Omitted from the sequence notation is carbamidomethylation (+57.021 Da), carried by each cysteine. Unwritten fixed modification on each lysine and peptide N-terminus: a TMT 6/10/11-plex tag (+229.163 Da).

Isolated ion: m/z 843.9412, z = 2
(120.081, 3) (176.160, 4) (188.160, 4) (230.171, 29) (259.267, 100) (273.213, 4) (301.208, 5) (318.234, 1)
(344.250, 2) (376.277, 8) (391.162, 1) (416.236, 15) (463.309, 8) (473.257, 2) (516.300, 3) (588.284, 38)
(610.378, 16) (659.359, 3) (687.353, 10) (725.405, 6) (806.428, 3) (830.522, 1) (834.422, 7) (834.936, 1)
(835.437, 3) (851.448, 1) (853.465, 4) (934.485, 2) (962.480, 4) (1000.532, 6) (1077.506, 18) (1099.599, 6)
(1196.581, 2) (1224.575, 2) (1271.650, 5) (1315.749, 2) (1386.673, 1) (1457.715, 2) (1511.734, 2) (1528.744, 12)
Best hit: ADGDVFQDFSK 0.99
PTMs: only the fixed ones
Calculated mass: 1685.8666 Da
Error: +0.7 ppm
Explained intensity: 61%
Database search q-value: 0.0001
From protein: Uncharacterized zinc protease YmfH (ymfH, O31766)
Protein positions: 78-88
Protein's organism: Bacillus subtilis
Observed mass: 1685.868 Da
Marked peaks: 376.277 -> y1, 463.309 -> y2, 610.378 -> y3, 725.405 -> y4, 853.465 -> y5, 1000.532 -> y6, 1099.599 -> y7, 1271.650 -> y9, 1386.673 -> y10, 301.208 -> b1, 416.236 -> b2, 473.257 -> b3, 588.284 -> b4, 687.353 -> b5, 834.422 -> b6, 962.480 -> b7, 1077.506 -> b8, 1224.575 -> b9, 273.213 -> a1, 659.359 -> a5, 806.428 -> a6, 934.485 -> a7, 1196.581 -> a9, 834.936 -> p-H2O(2+), 835.437 -> p-NH3(2+), 391.162 -> internal FQD, 120.081 -> imm. F, 230.171 -> cleaved tag

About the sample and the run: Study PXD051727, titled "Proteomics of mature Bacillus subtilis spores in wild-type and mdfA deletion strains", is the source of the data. The sample derives from Bacillus subtilis PY79. Conditions of this sample: strain: PY79; material: mature spores; extract: high pH reversed-phase peptide fraction; fraction: 3. The protein sample was treated with trypsin for digestion. The spectra were recorded on Orbitrap Fusion.